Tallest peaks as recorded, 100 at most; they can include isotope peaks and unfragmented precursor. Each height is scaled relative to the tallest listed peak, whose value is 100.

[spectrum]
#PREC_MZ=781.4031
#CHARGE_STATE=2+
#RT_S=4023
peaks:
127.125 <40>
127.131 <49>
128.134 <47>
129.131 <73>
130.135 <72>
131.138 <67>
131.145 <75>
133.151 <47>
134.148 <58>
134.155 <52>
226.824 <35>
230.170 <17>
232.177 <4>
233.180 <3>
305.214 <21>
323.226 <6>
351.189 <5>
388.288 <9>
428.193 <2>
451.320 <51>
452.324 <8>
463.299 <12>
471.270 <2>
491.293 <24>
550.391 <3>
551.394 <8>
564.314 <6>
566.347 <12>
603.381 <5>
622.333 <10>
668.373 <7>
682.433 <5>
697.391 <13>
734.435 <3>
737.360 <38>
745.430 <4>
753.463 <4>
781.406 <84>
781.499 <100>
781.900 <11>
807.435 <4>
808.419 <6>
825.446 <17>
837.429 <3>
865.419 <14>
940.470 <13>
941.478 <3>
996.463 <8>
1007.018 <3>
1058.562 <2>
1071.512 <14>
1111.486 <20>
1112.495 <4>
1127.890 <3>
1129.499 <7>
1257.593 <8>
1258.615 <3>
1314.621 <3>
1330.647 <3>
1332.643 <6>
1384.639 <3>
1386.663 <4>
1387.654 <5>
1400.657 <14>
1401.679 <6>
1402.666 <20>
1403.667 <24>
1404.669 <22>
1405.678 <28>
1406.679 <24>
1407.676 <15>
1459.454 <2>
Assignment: (+304.21)-WMDQMDK(+304.21) - 0.99
PTMs: a TMTpro tag on the N-terminus and a TMTpro tag on K7; Chemical formula: C56[13C]14H110N12[15N]4O19S2; Calculated monoisotopic mass: 1560.7926 Da; Error: -0.6 ppm; Backbone bonds with an ion: 6 of 6; Stretches of unproven order: none
Annotated peaks:
- precursor^2, 781.406
- reporter ion, 131.145
- reporter ion, 129.131
- reporter ion, 130.135
- reporter ion, 131.138
- reporter ion, 134.148
- reporter ion, 134.155
- y1, 451.320
- reporter ion, 127.131
- reporter ion, 133.151
- reporter ion, 128.134
- reporter ion, 127.125
- b3, 737.360
- b1, 491.293
- cleaved tag, 305.214
- b6, 1111.486
- y4, 825.446
- b4, 865.419
- y6, 1071.512
- y3, 697.391
- y5, 940.470
- a1, 463.299
- y2, 566.347
- b2, 622.333
- b5, 996.463
- y1 M+1, 452.324
- y4-NH3, 808.419
- y4-H2O, 807.435
- b6 M+1, 1112.495
- a4, 837.429
- y5 M+1, 941.478

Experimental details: This one is from Bdellovibrio bacteriovorus HD100. Conditions of this sample: strain: HD100 and K-12 MG1655; material: cell pellet; genotype: wild type; medium: Ca/HEPES buffer. Proteins were subjected to digestion with trypsin. Instrument of acquisition: Orbitrap Fusion Lumos.